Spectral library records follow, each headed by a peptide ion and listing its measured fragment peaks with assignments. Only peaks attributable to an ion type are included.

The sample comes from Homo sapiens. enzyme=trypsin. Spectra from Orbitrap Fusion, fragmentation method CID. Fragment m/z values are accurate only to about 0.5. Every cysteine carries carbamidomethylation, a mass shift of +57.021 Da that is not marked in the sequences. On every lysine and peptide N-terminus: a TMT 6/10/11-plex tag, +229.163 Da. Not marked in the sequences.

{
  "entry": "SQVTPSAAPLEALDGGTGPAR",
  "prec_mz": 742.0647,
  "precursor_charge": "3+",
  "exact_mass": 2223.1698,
  "ms2": {"343.2": [24.22, "y3"],"400.3": [41.92, "y4"],"501.3": [16.22, "y5"],"544.4": [46.36, "b3"],"545.3": [10.82, "b3 isotope"],"558.3": [34.47, "y6"],"591.7": [12.26, "b10^2"],"597.3": [26.88, "y7-H2O"],"598.4": [10.54, "y7-H2O isotope"],"615.3": [43.46, "y7"],"616.3": [16.24, "y7 isotope"],"627.5": [33.33, "y13^2"],"645.4": [64.31, "b4"],"646.4": [21.51, "b4 isotope"],"654.0": [13.24, "y14-H2O^2"],"656.2": [48.41, "b11^2"],"691.5": [92.48, "b12^2"],"712.4": [27.08, "y8-H2O"],"730.3": [82.47, "y8"],"731.4": [16.82, "y8 isotope"],"748.2": [14.18, "b13^2"],"834.1": [57.91, "b15^2"],"843.4": [24.27, "y9"],"844.5": [9.11, "y9 isotope"],"862.7": [28.00, "b16^2"],"890.6": [12.72, "y19^2"],"896.5": [10.19, "y10-H2O"],"900.5": [22.35, "b7"],"913.3": [84.08, "b17^2"],"932.7": [64.45, "b18-H2O^2"],"941.5": [12.63, "b18^2"],"971.5": [100.00, "b8"],"972.6": [45.02, "b8 isotope"],"1016.7": [23.49, "b20-H2O^2"],"1025.7": [18.03, "b20^2"],"1253.6": [16.46, "y13"],"1254.7": [9.89, "y13 isotope"]}
}
How sure: 99%

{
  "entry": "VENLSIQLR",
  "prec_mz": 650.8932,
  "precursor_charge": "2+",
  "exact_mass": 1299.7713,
  "ms2": {"329.3": [15.61, "b1"],"458.4": [27.61, "b2"],"544.4": [100.00, "a3"],"572.3": [23.93, "b3"],"642.2": [47.96, "p-H2O^2"],"685.5": [23.72, "b4"],"729.5": [18.37, "y6"],"754.4": [23.91, "b5-H2O"],"772.5": [27.44, "b5"],"843.6": [44.59, "y7"],"844.6": [20.40, "y7 isotope"],"867.6": [15.46, "b6-H2O"],"885.5": [32.42, "b6"],"972.6": [46.73, "y8"],"973.6": [21.56, "y8 isotope"],"1013.6": [47.84, "b7"],"1014.6": [20.64, "b7 isotope"],"1126.7": [25.19, "b8"],"1127.7": [14.44, "b8 isotope"]}
}
How sure: 99%

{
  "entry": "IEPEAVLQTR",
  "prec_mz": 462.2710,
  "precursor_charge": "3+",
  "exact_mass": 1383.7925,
  "ms2": {"259.2": [15.53, "y4^2 or y2-NH3"],"276.1": [17.80, "y2"],"308.8": [19.66, "y5^2"],"343.3": [13.14, "b1"],"344.3": [21.23, "y6^2"],"376.3": [14.89, "b5-H2O^2"],"385.3": [47.10, "b5^2"],"404.3": [57.90, "y3"],"405.2": [8.53, "y3 isotope"],"434.9": [99.35, "b6^2"],"444.3": [20.87, "a2"],"448.4": [14.67, "y8-H2O^2"],"472.4": [12.88, "b2"],"491.4": [66.73, "b7^2"],"499.4": [7.37, "y4-H2O"],"517.3": [100.00, "y4"],"518.4": [16.62, "y4 isotope"],"616.4": [24.01, "y5"],"617.3": [6.31, "y5 isotope"],"687.4": [17.83, "y6"],"698.4": [35.08, "b4"],"699.4": [8.61, "b4 isotope"],"769.4": [61.57, "b5"],"770.5": [12.63, "b5 isotope"],"868.6": [30.28, "b6"],"869.5": [6.01, "b6 isotope"]}
}
How sure: 99%

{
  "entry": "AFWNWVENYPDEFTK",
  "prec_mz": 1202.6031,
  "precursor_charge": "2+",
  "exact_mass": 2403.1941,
  "ms2": {"606.4": [19.95, "a3 or y3-H2O"],"748.4": [29.17, "b4"],"753.4": [64.45, "y4"],"906.6": [22.46, "a5"],"934.6": [51.03, "b5"],"965.6": [77.34, "y6"],"1033.5": [74.32, "b6"],"1128.6": [35.60, "y7"],"1162.4": [100.00, "b7"],"1242.5": [46.48, "y8"],"1276.6": [54.25, "b8"],"1371.6": [39.01, "y9"],"1439.8": [53.47, "b9"],"1440.9": [59.86, "b9 isotope"],"1470.9": [35.96, "y10"],"1656.8": [29.30, "y11"]}
}
How sure: 99%